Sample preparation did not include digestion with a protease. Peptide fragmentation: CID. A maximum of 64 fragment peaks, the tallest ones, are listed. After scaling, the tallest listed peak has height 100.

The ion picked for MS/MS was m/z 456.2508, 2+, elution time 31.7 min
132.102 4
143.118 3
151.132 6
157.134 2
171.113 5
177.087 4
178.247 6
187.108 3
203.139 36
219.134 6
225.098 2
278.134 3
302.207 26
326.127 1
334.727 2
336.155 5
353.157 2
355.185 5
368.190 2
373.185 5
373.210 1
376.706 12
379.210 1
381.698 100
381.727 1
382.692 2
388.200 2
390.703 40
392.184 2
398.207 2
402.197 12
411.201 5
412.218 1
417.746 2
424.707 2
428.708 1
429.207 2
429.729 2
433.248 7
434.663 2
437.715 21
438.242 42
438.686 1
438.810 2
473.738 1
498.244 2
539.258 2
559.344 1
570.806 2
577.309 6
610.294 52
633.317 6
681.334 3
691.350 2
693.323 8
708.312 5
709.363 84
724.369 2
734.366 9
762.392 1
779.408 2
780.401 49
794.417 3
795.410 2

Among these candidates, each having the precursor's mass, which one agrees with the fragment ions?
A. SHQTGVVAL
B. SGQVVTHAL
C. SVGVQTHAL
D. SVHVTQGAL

A, sequence SHQTGVVAL. Matched b and y ions by option: 11 for A, 6 for B, 7 for C and 7 for D.

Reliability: 99%
Assigned peaks: 132.102 y(1), 143.118 internal VA-CO, 171.113 internal VA, 203.139 y(2), 225.098 b(2), 302.207 y(3), 353.157 b(3), 355.185 b(7)++, 381.698 b(8)-H2O++, 390.703 b(8)++, 559.344 y(6), 610.294 b(6), 691.350 b(7)-H2O, 709.363 b(7), 762.392 b(8)-H2O, 780.401 b(8)
Probably co-isolated: GHMPPLTSA, 2+, precursor 455.73. Ions: 177.087 y(2), 278.134 y(3), 326.127 b(3), 633.317 b(6), 734.366 b(7)